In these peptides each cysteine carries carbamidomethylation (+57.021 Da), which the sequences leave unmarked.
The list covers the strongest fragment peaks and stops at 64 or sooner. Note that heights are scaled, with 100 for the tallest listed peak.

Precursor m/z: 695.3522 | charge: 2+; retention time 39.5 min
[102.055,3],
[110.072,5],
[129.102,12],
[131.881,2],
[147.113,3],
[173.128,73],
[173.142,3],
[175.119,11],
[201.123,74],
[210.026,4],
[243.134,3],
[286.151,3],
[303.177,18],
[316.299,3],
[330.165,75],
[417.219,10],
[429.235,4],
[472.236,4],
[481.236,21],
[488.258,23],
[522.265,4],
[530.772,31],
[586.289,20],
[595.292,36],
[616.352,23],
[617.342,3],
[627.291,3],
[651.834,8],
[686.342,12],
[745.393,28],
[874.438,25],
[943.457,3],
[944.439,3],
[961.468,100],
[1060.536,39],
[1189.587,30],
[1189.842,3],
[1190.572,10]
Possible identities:
1. SLEVSEEKANQR, probability 0.99
Modified residues: none
Molecular formula: C56H96N18O23
Theoretical neutral mass: 1388.6896 Da
Mass error: +0.2 ppm
Matched intensity: 93%
Order taken from the database: none
Assignments: 102.055 = E immonium | 173.128 = a2 | 175.119 = y1 | 201.123 = b2 | 243.134 = int. LE | 286.151 = y2-NH3 | 303.177 = y2 | 330.165 = b3 | 417.219 = y3 | 429.235 = b4 | 472.236 = y8-H2O++ | 481.236 = y8++ | 488.258 = y4 | 530.772 = y9++ | 586.289 = y10-H2O++ | 595.292 = y10++ | 616.352 = y5 | 627.291 = b6-H2O | 651.834 = y11++ | 686.342 = precursor-H2O++ | 745.393 = y6 | 874.438 = y7 | 943.457 = y8-H2O | 944.439 = y8-NH3 | 961.468 = y8 | 1060.536 = y9 | 1189.587 = y10

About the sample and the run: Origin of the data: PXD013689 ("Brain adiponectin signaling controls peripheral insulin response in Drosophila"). The sample comes from Drosophila melanogaster. Experimental condition: material: whole larvae lysate; extract: anti-Myc immunoprecipitation. The proteins had been digested by trypsin. Instrument for these spectra: Q Exactive.